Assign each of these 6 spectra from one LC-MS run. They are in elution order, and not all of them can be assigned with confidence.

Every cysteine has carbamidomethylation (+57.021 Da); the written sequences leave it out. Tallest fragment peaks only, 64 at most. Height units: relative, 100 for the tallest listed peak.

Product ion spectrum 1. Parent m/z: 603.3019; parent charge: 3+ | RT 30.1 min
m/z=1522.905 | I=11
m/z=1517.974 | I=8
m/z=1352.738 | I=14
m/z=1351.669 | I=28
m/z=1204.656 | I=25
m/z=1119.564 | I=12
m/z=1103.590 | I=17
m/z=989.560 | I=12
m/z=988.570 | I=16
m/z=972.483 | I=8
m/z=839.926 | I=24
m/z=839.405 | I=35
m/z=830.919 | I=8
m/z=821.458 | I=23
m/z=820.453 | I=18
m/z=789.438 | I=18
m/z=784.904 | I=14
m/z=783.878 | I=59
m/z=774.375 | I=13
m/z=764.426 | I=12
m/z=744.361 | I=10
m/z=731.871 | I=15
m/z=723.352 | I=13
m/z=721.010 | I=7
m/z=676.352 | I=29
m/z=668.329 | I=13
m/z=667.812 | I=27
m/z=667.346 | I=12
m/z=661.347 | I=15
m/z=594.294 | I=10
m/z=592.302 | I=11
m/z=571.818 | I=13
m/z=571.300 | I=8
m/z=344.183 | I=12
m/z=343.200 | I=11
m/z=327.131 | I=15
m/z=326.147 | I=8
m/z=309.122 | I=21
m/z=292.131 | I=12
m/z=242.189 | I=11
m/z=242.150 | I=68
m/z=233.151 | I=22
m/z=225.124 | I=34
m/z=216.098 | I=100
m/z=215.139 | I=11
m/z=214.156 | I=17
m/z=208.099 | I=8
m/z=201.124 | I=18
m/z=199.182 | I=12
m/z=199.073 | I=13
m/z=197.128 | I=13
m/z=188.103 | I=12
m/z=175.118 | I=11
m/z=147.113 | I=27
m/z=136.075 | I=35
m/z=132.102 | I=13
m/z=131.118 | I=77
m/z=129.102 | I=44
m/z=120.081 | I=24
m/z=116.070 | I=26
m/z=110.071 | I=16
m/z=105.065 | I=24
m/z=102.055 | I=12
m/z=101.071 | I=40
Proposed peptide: IQSQFTDAQKHYQTL
Conf.: fairly high
Lower-ranked matches: none in contention
Observed mass: 1806.884 Da
Peak annotations:
mz,ion
132.102,y1
233.151,y2
789.438,y6
1351.669,y11
783.878,y13++
242.150,b2
215.139,y2-H2O
343.200,y3-H2O
344.183,y3-NH3
594.294,y10-NH3++
839.405,y14-NH3++
225.124,b2-NH3
214.156,a2
101.071,imm. Q
110.071,imm. H
120.081,imm. F
136.075,imm. Y

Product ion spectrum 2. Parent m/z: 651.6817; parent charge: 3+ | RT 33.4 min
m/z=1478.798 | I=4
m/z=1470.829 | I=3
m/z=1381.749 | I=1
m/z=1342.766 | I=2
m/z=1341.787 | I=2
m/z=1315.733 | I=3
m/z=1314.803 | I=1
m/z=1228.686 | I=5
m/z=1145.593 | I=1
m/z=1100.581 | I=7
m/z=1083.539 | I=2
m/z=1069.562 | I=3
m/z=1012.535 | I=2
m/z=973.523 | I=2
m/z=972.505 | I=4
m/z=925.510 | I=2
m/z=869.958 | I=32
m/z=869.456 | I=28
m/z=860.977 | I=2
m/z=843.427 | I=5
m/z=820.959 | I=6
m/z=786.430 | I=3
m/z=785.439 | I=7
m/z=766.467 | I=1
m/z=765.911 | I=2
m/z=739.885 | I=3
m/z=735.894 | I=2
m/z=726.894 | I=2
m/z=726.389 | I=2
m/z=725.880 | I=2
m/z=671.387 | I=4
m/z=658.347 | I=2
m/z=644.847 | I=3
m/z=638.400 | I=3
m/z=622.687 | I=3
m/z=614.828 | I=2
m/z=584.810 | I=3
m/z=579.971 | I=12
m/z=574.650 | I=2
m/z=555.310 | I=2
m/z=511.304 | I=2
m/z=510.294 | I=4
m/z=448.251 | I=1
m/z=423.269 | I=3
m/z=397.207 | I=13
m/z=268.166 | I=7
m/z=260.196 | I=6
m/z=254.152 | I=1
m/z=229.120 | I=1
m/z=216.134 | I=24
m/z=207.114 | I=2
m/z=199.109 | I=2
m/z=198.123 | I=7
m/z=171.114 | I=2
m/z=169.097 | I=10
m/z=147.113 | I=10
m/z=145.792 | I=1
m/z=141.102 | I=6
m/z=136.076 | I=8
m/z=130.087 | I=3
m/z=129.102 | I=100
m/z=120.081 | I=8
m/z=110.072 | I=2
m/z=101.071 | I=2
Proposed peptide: SKPAVEIKQEGDTFYIK
Conf.: fairly high
Lower-ranked matches: none in contention
Observed mass: 1952.023 Da
Peak annotations:
mz,ion
147.113,y1
260.196,y2
843.427,y7
869.456,y15++
579.971,y15+++
216.134,b2
129.102,y1-H2O
130.087,y1-NH3
198.123,b2-H2O
199.109,b2-NH3
268.166,internal PAV
397.207,internal PAVE
510.294,internal PAVEI
101.071,imm. Q
120.081,imm. F
136.076,imm. Y
869.958,y15++ M+1

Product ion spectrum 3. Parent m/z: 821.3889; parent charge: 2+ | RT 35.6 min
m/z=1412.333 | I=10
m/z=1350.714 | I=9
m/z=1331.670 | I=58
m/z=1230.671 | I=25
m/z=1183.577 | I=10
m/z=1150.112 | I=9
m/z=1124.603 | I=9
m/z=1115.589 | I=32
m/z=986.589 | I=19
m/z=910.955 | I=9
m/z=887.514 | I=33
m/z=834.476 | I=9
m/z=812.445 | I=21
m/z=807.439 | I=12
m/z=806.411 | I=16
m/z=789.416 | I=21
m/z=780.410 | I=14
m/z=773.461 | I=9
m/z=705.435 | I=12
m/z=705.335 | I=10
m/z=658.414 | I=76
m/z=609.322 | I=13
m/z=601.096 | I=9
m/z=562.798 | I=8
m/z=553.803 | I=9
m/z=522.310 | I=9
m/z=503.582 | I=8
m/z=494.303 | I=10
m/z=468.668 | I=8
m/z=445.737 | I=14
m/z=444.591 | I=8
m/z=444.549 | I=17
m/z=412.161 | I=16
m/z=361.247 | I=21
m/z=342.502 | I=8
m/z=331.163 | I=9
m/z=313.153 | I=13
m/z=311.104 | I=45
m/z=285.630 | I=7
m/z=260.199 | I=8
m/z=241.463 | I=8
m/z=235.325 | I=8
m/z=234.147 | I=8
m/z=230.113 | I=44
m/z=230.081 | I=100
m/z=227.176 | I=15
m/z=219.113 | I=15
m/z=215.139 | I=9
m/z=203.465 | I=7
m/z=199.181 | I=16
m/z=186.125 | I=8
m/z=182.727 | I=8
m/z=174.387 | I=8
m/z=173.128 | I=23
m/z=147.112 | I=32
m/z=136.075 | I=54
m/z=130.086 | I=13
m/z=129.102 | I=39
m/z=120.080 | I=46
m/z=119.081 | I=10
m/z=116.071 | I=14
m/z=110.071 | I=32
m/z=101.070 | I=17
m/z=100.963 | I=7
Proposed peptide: YM[+15.9949]TDEVNDPSLTIK
Conf.: high
Lower-ranked matches: none in contention
Observed mass: 1640.763 Da
Peak annotations:
mz,ion
147.112,y1
260.199,y2
361.247,y3
658.414,y6
1115.589,y10
1331.670,y12
311.104,b2
412.161,b3
129.102,y1-H2O
130.086,y1-NH3
136.075,imm. Y

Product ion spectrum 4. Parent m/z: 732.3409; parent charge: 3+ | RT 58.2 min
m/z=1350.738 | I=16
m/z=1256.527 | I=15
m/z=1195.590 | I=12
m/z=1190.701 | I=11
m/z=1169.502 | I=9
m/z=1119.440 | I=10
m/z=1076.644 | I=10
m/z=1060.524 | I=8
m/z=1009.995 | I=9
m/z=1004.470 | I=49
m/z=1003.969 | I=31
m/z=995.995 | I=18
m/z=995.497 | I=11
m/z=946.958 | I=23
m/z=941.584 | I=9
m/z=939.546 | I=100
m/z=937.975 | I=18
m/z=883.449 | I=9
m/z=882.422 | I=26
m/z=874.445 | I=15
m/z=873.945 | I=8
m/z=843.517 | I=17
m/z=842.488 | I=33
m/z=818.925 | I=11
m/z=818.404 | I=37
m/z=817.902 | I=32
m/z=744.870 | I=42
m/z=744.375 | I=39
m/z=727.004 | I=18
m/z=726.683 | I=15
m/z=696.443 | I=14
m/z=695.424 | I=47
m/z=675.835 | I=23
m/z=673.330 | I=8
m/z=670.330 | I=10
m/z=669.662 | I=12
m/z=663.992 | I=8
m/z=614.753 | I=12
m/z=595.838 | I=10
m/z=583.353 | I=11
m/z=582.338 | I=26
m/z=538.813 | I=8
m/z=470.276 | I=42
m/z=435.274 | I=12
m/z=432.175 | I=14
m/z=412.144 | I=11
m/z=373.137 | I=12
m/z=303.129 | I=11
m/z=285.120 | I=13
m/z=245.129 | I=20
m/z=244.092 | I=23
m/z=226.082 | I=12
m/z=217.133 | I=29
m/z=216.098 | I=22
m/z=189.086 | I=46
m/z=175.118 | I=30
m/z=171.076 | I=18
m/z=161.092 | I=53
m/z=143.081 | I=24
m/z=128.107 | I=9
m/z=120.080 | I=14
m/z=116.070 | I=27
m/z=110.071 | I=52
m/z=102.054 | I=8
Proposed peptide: STNEEFHCNHPFLFFIR
Conf.: high
Lower-ranked matches: none in contention
Observed mass: 2194.001 Da
Peak annotations:
mz,ion
175.118,y1
435.274,y3
582.338,y4
695.424,y5
842.488,y6
939.546,y7
470.276,y7++
538.813,y8++
595.838,y9++
675.835,y10++
744.375,y11++
817.902,y12++
882.422,y13++
946.958,y14++
1003.969,y15++
189.086,b2
303.129,b3
432.175,b4
171.076,b2-H2O
285.120,b3-H2O
161.092,a2
216.098,internal TN
217.133,internal PF-CO
226.082,internal NE-H2O
244.092,internal NE
245.129,internal PF
373.137,internal NEE
102.054,imm. E
110.071,imm. H
120.080,imm. F
744.870,y11++ M+1
818.404,y12++ M+1
1004.470,y15++ M+1

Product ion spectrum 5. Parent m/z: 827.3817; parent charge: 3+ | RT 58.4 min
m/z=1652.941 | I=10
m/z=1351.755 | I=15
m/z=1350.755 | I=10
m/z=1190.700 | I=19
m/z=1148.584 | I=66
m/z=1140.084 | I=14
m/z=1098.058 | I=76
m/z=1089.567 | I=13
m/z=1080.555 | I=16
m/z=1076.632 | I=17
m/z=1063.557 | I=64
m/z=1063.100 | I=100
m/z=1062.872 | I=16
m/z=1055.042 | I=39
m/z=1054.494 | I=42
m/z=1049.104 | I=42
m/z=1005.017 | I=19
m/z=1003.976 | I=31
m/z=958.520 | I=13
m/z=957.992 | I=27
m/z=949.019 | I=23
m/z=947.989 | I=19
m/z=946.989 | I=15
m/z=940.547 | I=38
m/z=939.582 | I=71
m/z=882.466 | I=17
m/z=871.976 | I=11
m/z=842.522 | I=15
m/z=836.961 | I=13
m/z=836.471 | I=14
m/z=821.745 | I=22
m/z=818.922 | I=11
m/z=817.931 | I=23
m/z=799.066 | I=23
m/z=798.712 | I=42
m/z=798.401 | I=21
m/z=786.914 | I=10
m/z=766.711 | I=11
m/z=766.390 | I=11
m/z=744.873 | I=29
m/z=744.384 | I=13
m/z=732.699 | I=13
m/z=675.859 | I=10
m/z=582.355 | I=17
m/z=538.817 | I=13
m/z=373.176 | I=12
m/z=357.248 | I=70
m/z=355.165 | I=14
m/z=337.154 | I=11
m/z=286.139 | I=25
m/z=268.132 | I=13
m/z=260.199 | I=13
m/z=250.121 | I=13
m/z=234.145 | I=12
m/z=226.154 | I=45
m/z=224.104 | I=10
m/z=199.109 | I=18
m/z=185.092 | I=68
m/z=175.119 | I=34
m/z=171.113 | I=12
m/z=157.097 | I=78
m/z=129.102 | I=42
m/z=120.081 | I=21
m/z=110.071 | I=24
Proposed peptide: SPTSTNEEFHCNHPFLFFIR
Conf.: fairly high
Lower-ranked matches: none in contention
Observed mass: 2479.123 Da
Peak annotations:
mz,ion
175.119,y1
744.384,y11++
1003.976,y15++
1054.494,y16++
185.092,b2
286.139,b3
373.176,b4
268.132,b3-H2O
355.165,b4-H2O
157.097,a2
110.071,imm. H
120.081,imm. F

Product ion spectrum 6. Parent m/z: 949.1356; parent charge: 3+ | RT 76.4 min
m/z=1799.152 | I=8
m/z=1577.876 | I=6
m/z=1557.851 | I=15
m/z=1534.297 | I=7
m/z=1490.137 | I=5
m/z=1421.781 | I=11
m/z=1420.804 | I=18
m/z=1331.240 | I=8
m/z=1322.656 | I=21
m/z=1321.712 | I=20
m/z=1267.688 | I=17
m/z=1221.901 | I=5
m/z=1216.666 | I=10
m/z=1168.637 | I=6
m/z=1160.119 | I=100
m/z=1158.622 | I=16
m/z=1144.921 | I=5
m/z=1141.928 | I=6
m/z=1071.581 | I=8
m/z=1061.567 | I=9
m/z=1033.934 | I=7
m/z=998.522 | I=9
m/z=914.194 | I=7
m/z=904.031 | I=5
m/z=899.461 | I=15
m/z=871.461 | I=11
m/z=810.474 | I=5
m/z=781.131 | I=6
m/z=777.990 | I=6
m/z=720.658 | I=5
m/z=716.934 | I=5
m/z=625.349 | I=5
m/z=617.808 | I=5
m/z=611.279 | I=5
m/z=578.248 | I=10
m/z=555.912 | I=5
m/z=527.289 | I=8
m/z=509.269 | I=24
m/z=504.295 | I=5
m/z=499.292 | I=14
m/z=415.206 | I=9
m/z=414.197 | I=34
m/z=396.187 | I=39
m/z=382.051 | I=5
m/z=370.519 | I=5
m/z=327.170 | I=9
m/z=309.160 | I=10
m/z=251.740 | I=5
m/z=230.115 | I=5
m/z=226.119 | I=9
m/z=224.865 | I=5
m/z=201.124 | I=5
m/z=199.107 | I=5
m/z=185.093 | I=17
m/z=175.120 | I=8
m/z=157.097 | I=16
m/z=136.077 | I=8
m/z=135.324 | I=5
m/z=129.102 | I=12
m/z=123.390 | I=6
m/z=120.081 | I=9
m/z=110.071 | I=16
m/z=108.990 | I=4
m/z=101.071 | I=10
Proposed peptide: SPQTIPTYTDALHVYSTVEGYIAYR
Conf.: low
Lower-ranked matches: none in contention
Observed mass: 2844.385 Da
Peak annotations:
mz,ion
175.120,y1
871.461,y15++
185.093,b2
414.197,b4
527.289,b5
504.295,y4-H2O
1322.656,y23-NH3++
396.187,b4-H2O
509.269,b5-H2O
157.097,a2
499.292,a5
327.170,internal PQT
578.248,internal PTYTD
101.071,imm. Q
110.071,imm. H
136.077,imm. Y

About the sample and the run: Source species: Homo sapiens. Fragmentation method: HCD.